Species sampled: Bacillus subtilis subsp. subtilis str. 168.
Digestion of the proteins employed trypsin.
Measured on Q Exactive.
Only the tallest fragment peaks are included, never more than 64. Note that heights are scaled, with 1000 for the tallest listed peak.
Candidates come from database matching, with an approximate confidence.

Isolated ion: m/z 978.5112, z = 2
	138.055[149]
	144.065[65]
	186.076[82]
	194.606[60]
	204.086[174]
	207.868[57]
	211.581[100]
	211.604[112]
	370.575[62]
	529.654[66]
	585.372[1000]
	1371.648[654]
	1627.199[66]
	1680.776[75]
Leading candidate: SLLSAIPLPDPDYERNR - tentative
Measured neutral mass: 1955.008 Da
Annotated peaks:
mz,ion
585.372,b6
1371.648,y11